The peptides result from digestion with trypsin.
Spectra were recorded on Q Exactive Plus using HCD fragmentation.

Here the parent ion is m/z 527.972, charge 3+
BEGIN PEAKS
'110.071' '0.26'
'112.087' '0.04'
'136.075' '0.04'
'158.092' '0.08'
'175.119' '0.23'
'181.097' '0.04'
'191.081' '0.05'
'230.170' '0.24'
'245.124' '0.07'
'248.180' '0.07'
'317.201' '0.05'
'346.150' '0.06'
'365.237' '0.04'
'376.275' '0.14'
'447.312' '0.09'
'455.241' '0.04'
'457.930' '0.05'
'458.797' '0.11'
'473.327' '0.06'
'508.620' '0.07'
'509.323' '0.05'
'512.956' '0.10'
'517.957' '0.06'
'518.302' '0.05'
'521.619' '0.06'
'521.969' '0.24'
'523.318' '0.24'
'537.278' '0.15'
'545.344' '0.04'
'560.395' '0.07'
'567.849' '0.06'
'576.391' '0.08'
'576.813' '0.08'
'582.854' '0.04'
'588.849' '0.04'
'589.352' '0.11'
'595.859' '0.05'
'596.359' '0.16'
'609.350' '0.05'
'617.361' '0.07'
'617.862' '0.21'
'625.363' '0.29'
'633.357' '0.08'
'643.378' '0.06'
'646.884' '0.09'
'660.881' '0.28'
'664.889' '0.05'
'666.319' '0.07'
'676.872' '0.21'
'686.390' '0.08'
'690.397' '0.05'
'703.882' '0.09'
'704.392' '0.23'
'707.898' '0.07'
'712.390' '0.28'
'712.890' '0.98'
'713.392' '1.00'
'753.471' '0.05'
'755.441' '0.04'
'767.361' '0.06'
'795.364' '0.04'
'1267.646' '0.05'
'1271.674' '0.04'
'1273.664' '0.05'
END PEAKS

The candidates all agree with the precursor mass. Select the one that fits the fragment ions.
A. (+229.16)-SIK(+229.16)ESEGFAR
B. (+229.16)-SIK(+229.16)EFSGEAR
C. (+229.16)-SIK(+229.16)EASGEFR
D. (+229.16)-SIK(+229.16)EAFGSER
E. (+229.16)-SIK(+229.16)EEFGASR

E
Matches among the b and y ions: 8 for A, 8 for B, 8 for C, 10 for D and 12 for E.

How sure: high, 99%
Identified fragments: 175.119 -> y1 +R; 537.278 -> y5; 666.319 -> y6 +E; 795.364 -> y7 +E; 576.813 -> y8^2 +K(+229.16); 633.357 -> y9^2 +I; 317.201 -> b1 +(+229.16)-S; 458.797 -> b4^2 +IK(+229.16)E; 523.318 -> b5^2 +E; 625.363 -> b7^2 +FG; 660.881 -> b8^2 +A; 704.392 -> b9^2 +S; 158.092 -> y1-NH3; 245.124 -> y2-NH3; 521.969 -> p-H2O^3; 112.087 -> R-NH3 immonium; 230.170 -> cleaved tag